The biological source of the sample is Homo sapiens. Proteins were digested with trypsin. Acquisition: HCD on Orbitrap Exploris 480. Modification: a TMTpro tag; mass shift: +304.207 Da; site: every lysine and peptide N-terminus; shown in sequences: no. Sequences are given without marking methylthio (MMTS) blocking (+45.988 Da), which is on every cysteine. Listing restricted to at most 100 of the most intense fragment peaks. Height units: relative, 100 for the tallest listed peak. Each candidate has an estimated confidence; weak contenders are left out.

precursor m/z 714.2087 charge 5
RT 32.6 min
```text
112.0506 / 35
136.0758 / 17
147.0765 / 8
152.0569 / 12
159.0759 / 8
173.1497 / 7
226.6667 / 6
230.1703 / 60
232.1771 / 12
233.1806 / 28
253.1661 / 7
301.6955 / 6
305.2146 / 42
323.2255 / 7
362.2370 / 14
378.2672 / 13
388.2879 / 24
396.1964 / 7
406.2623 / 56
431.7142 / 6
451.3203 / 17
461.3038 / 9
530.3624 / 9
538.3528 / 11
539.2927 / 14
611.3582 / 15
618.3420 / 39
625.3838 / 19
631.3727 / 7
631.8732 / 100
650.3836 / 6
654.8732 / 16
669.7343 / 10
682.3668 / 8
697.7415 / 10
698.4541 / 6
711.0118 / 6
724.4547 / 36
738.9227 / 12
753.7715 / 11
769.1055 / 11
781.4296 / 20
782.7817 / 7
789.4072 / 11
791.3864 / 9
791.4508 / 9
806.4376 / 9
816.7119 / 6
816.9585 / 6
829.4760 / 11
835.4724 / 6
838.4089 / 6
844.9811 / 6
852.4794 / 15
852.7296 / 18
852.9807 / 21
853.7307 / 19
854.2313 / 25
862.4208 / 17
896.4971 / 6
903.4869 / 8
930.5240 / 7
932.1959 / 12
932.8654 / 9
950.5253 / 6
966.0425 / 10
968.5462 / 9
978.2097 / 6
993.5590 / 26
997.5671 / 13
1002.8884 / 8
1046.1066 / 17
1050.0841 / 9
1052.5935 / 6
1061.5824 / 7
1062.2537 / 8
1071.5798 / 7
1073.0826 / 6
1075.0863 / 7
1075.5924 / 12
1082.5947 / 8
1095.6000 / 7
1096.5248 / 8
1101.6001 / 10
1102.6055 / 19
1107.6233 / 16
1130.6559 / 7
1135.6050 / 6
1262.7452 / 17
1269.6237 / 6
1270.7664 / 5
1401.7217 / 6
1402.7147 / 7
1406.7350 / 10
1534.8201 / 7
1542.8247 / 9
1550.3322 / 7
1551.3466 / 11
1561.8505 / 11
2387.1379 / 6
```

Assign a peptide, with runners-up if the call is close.
TPDGNKSPAPKPSDLRPGDVSSK
Estimated probability: 0.99
Not ruled out: none

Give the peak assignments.
- 305.2146: cleaved tag
- 378.2672: a1
- 406.2623: b1
- 451.3203: y1
- 538.3528: y2
- 611.3582: b6++
- 618.3420: b3
- 625.3838: y3
- 631.8732: y9++
- 654.8732: b7++
- 697.7415: y14+++
- 698.4541: internal PAPK
- 724.4547: y4
- 738.9227: b9++
- 753.7715: y16+++
- 769.1055: b14+++
- 781.4296: y12++
- 782.7817: y17+++
- 789.4072: b5
- 829.4760: internal PKPSD
- 896.4971: y6
- 903.4869: internal PDGNKS
- 993.5590: y7
- 1046.1066: y14++
- 1262.7452: y9
- 1561.8505: y12

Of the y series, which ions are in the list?
y1, y2, y3, y4, y6, y7, y9, y12, y14, y16 and y17.

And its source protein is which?
Caldesmon (CALD1, Q05682), residues 753 to 775.

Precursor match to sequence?
Since the calculated m/z is 714.2115, the error works out to -3.9 ppm.